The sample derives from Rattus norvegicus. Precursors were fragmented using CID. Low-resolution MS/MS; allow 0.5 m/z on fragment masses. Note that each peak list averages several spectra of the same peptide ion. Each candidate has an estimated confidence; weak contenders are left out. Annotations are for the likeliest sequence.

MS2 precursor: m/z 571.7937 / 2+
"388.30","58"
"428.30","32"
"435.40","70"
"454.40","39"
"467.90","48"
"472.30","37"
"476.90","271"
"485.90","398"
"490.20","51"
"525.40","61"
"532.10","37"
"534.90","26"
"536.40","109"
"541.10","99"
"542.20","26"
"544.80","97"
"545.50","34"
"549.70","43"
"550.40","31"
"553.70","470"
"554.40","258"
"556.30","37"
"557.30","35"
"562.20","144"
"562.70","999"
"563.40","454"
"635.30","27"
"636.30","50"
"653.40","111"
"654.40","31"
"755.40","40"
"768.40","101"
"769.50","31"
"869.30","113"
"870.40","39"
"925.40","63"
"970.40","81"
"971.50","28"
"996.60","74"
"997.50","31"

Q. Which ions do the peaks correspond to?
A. 388.30 y4; 525.40 y5; 653.40 y6; 768.40 y7; 869.30 y8; 435.40 y8 2+; 970.40 y9; 485.90 y9 2+; 536.40 y10 2+; 490.20 b5; 755.40 b7; 925.40 b9; 996.60 b10; 636.30 y6-NH3; 476.90 y9-H2O 2+; 472.30 b5-H2O; 562.70 prec-H2O 2+; 654.40 y6 isotope; 769.50 y7 isotope; 870.40 y8 isotope; 971.50 y9 isotope; 997.50 b10 isotope

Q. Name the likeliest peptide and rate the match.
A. ATTTDQHGLAK (confidence 99%)

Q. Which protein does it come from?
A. Alpha-1-inhibitor 3 (A1i3, P14046), residues 394 to 404 (not unique: other genes encoding it, 2).